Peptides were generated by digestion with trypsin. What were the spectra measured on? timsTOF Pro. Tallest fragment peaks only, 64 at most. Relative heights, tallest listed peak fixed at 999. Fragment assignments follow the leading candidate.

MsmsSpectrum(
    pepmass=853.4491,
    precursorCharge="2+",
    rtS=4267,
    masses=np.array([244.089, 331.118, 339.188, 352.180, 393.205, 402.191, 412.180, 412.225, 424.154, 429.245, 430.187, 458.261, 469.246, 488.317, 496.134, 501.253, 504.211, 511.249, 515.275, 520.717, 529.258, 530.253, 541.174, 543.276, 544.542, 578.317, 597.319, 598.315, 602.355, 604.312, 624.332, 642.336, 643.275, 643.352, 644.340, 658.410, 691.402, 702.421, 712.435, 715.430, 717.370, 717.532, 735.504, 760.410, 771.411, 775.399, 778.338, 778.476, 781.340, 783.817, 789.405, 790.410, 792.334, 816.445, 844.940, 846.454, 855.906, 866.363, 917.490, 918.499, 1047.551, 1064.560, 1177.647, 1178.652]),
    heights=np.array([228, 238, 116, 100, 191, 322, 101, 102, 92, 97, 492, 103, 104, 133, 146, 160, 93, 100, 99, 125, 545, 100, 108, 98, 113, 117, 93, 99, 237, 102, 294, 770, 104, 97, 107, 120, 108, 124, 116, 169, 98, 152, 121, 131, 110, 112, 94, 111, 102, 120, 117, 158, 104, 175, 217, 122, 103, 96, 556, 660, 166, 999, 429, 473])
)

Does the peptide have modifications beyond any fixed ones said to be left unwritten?
No modification to report.

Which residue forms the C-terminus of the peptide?
Arginine, symbol R.

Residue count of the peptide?
Number of residues: 15.

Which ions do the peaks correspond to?
| m/z | ion |
|---|---|
| 488.317 | y4 |
| 602.355 | y5 +N |
| 816.445 | y7 +DV |
| 917.490 | y8 +T |
| 1064.560 | y9 +F |
| 1177.647 | y10 +I |
| 760.410 | y13^2 +ENV |
| 430.187 | b4 |
| 529.258 | b5 +V |
| 642.336 | b6 +I |
| 789.405 | b7 +F |
| 1047.551 | y9-17 |
| 412.180 | b4-18 |
| 511.249 | b5-18 |
| 624.332 | b6-18 |
| 402.191 | a4 |
| 844.940 | precursor-17^2 |
| 244.089 | internal-EN |
| 1178.652 | y10+i |

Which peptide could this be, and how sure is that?
VSENVIFTDVNSILR - 99%

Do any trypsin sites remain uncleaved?
None.

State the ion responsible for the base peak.
It is y9 at m/z 1064.560: the last 9 residues (FTDVNSILR), charge 1+.